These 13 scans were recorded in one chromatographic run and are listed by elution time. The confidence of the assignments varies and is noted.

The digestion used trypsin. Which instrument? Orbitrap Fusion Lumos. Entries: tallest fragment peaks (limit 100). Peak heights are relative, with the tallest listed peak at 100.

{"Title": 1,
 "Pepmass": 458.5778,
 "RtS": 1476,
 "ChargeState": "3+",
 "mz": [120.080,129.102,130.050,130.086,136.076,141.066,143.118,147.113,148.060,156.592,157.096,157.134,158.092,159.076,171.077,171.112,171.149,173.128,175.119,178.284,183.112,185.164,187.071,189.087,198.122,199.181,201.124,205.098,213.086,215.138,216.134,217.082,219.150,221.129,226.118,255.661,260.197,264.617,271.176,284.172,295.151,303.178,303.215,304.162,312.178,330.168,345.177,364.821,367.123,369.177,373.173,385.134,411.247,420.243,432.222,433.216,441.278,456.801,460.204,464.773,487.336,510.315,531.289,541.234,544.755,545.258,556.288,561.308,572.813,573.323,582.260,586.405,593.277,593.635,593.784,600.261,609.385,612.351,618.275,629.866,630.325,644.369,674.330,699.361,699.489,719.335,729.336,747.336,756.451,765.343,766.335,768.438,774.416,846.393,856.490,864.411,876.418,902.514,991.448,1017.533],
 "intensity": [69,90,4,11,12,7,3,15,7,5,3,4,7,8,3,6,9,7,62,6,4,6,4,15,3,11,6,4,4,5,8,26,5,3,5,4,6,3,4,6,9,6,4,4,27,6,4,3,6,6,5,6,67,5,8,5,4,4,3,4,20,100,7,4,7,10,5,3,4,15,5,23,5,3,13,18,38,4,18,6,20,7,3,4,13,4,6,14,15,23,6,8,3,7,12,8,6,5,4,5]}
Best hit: unidentified

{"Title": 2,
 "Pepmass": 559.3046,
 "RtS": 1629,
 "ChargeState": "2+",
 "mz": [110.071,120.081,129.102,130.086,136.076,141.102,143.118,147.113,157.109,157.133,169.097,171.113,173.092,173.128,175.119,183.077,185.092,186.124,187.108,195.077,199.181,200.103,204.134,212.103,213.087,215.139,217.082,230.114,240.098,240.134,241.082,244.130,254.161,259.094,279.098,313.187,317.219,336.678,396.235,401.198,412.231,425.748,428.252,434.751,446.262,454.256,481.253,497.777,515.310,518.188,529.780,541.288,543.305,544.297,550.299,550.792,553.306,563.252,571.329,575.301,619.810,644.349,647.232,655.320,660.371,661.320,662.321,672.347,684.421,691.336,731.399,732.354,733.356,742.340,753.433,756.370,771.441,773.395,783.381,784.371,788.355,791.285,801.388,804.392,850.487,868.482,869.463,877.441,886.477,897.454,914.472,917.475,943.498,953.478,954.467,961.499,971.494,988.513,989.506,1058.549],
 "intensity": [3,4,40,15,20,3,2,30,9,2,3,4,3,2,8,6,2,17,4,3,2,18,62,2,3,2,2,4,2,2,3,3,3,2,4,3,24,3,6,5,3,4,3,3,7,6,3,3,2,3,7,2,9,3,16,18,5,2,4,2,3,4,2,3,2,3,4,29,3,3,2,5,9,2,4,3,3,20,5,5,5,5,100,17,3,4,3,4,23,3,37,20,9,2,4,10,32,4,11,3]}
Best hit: unassigned

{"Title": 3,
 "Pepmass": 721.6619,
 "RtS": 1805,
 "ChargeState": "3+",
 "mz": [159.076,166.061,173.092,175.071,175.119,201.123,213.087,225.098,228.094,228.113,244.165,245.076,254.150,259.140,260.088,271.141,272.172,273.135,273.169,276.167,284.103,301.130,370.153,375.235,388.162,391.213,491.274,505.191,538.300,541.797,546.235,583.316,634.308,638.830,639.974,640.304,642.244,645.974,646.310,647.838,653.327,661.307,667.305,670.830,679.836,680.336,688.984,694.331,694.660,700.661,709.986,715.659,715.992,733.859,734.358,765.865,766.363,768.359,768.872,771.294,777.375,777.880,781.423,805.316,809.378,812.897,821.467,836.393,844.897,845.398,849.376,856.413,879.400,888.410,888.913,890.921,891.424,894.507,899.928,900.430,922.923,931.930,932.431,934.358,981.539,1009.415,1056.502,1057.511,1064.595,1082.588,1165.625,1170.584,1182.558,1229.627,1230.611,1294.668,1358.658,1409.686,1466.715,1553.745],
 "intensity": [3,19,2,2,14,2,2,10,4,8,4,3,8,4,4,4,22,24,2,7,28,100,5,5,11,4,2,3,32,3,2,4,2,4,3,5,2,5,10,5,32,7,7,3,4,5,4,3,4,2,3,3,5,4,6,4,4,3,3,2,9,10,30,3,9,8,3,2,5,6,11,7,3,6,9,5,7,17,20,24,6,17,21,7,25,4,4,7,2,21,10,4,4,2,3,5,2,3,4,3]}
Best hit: YHSSAAGDEM[Dioxidation]TSLKDYVTR [80%]
Fragment matches: internal-SA = 159.076, internal-SS = 175.071, y1 = 175.119, internal-SL = 201.123, internal-HS = 225.098, internal-DE = 245.076, y2-NH3 = 259.140, a2 = 273.135, y2 = 276.167, b2 = 301.130, b3-H2O = 370.153, y3 = 375.235, b3 = 388.162, y6^2 = 391.213, y8^2 = 491.274, y4 = 538.300, y9^2 = 541.797, b5 = 546.235, y5 = 653.327, y18^3 = 667.305, precursor-H2O^3 = 715.659, precursor-NH3^3 = 715.992, y6 = 781.423, y14^2 = 809.378, y15^2 = 844.897, y15^2 13C = 845.398, y16-H2O^2 = 879.400, y16^2 = 888.410, y16^2 13C = 888.913, y7 = 894.507, y17-H2O^2 = 922.923, y17^2 = 931.930, y17^2 13C = 932.431, y8 = 981.539, y9 = 1082.588

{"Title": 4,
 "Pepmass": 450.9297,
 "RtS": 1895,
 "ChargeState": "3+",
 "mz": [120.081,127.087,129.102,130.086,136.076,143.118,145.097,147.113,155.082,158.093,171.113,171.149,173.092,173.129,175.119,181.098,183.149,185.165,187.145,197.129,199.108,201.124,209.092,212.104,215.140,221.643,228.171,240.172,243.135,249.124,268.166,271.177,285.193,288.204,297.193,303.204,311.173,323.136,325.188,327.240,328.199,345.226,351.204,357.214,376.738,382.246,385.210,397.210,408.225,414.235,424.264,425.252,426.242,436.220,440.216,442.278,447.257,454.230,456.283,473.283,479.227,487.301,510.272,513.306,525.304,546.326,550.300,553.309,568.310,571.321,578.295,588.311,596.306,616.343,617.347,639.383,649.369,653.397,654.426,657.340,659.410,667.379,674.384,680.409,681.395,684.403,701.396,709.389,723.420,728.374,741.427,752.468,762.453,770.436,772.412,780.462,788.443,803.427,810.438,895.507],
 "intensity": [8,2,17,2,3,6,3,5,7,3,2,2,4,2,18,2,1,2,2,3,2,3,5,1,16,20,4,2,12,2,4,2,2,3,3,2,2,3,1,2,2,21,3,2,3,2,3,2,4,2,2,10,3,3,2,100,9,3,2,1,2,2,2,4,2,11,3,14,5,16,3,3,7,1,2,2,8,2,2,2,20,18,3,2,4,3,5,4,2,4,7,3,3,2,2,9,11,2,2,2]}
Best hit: unknown

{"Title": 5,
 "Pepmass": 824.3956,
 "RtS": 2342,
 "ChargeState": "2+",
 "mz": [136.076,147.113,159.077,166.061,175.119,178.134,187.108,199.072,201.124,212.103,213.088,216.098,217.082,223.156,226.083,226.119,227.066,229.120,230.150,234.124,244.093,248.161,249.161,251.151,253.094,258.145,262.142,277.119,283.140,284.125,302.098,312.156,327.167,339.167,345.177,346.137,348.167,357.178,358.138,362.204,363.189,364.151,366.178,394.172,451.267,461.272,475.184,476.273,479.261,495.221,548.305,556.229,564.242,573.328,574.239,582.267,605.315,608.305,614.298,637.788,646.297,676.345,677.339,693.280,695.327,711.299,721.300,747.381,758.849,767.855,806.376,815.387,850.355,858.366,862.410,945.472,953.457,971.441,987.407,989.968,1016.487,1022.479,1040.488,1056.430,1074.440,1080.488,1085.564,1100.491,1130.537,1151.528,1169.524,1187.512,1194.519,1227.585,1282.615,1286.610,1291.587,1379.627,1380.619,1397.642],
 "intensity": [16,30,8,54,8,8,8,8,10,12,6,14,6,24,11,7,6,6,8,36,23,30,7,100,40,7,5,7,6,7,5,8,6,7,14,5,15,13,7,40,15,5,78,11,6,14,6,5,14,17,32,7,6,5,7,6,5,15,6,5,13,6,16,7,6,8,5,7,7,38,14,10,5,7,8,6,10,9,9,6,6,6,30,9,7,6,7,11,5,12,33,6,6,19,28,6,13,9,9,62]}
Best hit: QDLPN[Deamidated]AMQAAEITDK selected as M+2 [40%]; or QDLPNAM[Oxidation]NAAEITDK selected as M+1 [30%]; or QDLPNAMQAAEITDK selected as M+3 [10%]; or QDLPNAMQ[Deamidated]AAEITDK selected as M+2 [10%]
Fragment matches under the best match: y1 = 147.113, a2 = 216.098, b2-H2O = 226.083, b2-NH3 = 227.066, b2 = 244.093, y2 = 262.142, b3-H2O = 339.167, y3-H2O = 345.177, b3 = 357.178, y3 = 363.189, y4 = 476.273, y5 = 605.315, y6 = 676.345, y7 = 747.381

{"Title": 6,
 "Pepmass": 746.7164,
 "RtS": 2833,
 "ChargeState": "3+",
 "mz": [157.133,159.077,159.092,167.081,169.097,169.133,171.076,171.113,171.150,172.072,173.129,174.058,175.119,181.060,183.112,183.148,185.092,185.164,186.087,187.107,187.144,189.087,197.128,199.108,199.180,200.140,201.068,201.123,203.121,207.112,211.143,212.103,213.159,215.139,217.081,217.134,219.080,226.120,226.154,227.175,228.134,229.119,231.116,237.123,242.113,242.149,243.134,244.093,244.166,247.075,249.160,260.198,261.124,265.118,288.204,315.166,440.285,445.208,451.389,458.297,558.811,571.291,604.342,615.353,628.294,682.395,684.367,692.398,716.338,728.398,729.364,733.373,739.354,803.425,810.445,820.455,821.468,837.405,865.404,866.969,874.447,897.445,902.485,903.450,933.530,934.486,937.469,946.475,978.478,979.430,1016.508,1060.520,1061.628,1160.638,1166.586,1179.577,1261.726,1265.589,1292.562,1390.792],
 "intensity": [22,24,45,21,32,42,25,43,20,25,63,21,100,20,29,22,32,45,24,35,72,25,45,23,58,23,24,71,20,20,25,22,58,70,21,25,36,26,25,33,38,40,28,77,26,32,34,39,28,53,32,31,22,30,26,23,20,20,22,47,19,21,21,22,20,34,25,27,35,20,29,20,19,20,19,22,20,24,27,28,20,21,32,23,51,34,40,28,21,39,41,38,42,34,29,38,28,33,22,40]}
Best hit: MDSTANEVE[Methyl]SVKIQSFPTLK [35%]
Fragment matches: a2 = 219.080, b2 = 247.075, y2 = 260.198, y4-H2O = 440.285, y4 = 458.297, y6 = 692.398, y7-NH3 = 803.425, y7 = 820.455, y15^2 = 866.969, y16^2 = 902.485, y8 = 933.530, y9 = 1061.628, y12 = 1390.792

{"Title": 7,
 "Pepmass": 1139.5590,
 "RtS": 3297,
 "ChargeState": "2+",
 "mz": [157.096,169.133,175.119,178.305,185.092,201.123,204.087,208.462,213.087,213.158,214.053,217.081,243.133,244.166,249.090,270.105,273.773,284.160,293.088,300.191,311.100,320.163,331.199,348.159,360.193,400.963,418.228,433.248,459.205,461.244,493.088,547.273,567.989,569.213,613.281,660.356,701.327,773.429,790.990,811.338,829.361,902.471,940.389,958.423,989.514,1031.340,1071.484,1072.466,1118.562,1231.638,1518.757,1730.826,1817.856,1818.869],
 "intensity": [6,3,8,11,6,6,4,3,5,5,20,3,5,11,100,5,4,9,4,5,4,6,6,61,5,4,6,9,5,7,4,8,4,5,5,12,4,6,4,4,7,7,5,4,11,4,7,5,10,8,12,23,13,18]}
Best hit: TM[Oxidation]VISPDGTELDSEIIETSPK [90%]
Fragment matches: b2-CH4SO = 185.092, internal-IS = 201.123, internal-PD = 213.087, internal-SE = 217.081, internal-EL = 243.133, y2 = 244.166, b2 = 249.090, b3-CH4SO = 284.160, internal-VIS = 300.191, a3 = 320.163, y3 = 331.199, b3 = 348.159, internal-M[Oxidation]VI = 360.193, a4 = 433.248, b4 = 461.244, internal-PDGTEL = 613.281, y10 = 1118.562, y11 = 1231.638, y14 = 1518.757, y16 = 1730.826, y17 = 1817.856, y17 13C = 1818.869

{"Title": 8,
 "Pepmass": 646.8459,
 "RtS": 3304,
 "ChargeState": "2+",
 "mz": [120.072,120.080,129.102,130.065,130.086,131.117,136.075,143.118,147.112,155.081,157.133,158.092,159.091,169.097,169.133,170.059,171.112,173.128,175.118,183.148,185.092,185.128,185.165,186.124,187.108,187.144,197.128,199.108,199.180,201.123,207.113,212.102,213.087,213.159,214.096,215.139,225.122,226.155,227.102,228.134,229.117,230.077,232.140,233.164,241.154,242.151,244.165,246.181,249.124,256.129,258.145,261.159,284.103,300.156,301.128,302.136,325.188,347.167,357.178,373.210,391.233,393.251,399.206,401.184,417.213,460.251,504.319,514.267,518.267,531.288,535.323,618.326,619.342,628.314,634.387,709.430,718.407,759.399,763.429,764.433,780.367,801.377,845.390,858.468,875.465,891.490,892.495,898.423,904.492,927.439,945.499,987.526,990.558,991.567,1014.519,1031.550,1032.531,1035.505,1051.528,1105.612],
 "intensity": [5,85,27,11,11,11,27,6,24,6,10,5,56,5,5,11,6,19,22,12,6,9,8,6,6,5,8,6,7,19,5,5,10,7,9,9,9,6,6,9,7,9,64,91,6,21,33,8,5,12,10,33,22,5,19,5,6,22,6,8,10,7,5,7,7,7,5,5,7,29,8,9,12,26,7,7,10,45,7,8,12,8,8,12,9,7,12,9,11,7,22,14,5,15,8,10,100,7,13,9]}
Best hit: LQM[Oxidation]WVDIFPK [90%]
Fragment matches: immonium F = 120.080, y1-H2O = 129.102, y1-NH3 = 130.086, y1 = 147.112, immonium W = 159.091, b2-NH3 = 225.122, y2-H2O = 226.155, b2 = 242.151, y2 = 244.165, b3-CH4SO = 325.188, y3 = 391.233, internal-WVD = 401.184, y4 = 504.319, internal-WVDI = 514.267, y5 = 619.342, y6 = 718.407, y7 = 904.492, y8-CH4SO = 987.526, y8 = 1051.528

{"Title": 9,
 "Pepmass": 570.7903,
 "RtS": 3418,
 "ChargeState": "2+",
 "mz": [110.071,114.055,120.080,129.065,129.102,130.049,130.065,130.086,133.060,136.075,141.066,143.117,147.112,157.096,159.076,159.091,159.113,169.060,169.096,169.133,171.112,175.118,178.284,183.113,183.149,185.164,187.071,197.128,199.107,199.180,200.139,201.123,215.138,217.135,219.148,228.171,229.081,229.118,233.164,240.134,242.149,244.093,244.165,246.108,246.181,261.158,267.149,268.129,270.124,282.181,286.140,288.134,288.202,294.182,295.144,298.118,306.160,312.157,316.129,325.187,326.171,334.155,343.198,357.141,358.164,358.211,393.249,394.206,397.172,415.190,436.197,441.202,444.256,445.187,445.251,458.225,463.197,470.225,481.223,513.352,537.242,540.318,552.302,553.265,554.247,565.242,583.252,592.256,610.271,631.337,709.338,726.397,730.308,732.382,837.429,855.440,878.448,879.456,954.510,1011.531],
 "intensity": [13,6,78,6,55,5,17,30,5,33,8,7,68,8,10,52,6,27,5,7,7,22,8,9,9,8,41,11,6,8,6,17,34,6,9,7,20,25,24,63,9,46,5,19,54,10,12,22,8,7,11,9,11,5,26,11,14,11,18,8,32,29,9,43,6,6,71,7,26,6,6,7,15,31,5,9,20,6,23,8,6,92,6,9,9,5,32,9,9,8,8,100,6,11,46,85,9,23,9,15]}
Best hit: no reliable match

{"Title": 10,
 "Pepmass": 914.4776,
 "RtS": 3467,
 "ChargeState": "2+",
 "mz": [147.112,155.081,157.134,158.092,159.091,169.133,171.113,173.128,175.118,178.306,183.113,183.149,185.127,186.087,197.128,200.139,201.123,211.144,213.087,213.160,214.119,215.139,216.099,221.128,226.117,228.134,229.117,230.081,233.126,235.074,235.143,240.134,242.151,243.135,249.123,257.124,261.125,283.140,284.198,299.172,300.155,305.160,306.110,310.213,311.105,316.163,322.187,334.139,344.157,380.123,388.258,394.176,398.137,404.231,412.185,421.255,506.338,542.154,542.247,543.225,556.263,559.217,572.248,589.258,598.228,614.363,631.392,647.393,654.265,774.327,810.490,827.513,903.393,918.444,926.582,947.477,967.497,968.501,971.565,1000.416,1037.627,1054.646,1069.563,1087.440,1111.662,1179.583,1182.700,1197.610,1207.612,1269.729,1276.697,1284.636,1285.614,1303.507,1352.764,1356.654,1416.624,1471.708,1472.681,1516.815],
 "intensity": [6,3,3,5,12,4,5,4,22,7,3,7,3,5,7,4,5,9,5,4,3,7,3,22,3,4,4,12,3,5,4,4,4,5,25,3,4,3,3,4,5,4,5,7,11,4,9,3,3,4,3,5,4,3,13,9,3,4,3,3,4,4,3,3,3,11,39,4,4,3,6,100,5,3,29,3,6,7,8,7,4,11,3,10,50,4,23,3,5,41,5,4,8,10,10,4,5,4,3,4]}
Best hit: none found

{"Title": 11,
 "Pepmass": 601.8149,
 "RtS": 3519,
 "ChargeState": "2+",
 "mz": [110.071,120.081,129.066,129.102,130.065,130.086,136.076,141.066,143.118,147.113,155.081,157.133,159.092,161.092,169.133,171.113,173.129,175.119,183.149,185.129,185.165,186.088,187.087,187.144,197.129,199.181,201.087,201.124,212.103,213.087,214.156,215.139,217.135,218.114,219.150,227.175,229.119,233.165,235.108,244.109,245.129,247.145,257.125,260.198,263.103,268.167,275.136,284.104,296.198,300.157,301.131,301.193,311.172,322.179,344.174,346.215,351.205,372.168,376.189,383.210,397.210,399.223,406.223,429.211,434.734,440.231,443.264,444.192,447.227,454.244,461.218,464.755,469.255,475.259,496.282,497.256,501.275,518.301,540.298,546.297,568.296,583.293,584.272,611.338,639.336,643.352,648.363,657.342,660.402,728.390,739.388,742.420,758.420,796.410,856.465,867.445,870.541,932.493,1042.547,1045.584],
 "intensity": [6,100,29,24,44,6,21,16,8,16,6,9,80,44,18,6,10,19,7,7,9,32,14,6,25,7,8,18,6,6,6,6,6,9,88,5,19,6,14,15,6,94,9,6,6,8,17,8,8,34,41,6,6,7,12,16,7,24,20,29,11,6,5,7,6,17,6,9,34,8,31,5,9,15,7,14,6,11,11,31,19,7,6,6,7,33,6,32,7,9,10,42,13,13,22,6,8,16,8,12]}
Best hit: VFVEAPVWGGAA [99%]
Fragment matches: immonium F = 120.081, immonium W = 159.092, y2 = 161.092, internal-GGA = 186.088, y3 = 218.114, a2 = 219.150, b2 = 247.145, y4-H2O = 257.125, internal-APV = 268.167, y4 = 275.136, internal-VEA = 300.157, internal-WGG = 301.131, b3 = 346.215, internal-WGGA = 372.168, internal-FVE = 376.189, internal-PVW = 383.210, internal-VEAP = 397.210, internal-PVWG = 440.231, internal-FVEA = 447.227, y5 = 461.218, b4 = 475.259, internal-PVWGG = 497.256, a5 = 518.301, b5 = 546.297, internal-PVWGGA = 568.296, b6 = 643.352, y7 = 657.342, b7 = 742.420, b10 = 1042.547

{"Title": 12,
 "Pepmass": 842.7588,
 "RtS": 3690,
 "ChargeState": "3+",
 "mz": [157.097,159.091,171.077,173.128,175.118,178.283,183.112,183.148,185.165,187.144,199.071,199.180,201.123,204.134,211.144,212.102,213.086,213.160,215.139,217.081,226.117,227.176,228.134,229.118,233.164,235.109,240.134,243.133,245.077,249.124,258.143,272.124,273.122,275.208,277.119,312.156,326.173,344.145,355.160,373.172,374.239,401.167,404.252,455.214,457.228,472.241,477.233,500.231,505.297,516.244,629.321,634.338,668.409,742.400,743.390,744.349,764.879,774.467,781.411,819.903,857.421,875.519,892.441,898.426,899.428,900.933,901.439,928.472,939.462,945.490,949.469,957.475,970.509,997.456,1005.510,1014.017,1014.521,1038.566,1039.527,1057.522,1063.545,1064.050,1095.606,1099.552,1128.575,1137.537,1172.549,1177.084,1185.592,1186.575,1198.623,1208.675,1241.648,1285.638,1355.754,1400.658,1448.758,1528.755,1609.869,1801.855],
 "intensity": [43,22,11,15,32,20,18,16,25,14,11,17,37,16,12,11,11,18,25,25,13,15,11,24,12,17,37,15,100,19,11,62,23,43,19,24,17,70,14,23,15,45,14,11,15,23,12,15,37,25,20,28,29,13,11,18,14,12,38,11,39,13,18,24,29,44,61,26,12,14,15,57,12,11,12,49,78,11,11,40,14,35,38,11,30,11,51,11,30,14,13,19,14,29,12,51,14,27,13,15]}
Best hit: not identified

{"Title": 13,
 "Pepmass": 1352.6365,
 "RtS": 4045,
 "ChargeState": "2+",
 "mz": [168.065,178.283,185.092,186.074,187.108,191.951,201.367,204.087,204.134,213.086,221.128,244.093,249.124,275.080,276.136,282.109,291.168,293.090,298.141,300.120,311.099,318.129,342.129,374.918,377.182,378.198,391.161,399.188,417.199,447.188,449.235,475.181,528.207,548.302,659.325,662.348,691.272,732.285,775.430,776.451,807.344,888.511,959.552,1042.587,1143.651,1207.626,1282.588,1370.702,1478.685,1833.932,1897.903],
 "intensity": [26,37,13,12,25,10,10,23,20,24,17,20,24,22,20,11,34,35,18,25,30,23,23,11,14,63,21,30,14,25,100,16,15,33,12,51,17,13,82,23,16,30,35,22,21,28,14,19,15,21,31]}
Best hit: VSEVFQDPDHWHSM[Oxidation]AIMNIASSGK selected as M+2 [40%]; or VSEVFQDPDHWHSMAIM[Oxidation]NIASSGK selected as M+2 [25%]
The site of the modification is ambiguous.
Fragment matches under the best match: b2 = 187.108, y2 = 204.134, y3 = 291.168, b3-H2O = 298.141, y4 = 378.198, internal-FQD = 391.161, y5 = 449.235